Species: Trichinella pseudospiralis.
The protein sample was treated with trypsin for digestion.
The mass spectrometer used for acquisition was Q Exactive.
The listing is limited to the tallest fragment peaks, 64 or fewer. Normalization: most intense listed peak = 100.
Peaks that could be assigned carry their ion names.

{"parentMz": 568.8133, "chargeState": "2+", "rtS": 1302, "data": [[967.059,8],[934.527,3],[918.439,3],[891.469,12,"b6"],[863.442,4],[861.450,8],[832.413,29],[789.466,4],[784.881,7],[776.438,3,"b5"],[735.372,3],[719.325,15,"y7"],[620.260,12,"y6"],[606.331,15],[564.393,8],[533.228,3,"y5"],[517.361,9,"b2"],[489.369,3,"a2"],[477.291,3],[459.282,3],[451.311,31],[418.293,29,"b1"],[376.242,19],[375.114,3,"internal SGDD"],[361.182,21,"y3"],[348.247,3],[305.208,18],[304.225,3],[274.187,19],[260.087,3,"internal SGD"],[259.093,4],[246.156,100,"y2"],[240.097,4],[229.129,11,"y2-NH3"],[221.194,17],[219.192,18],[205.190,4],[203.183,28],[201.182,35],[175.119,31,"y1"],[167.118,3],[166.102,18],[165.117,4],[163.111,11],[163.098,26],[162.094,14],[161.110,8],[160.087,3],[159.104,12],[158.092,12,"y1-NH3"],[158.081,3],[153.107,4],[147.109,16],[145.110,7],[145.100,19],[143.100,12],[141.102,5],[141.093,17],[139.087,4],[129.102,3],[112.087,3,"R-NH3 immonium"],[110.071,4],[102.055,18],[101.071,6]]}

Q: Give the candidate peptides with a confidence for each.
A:
1) (itraq8)-LVSGDDAR | 98%

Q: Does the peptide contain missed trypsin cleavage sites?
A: Zero.

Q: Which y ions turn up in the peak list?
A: y1, y2, y3, y5, y6 and y7.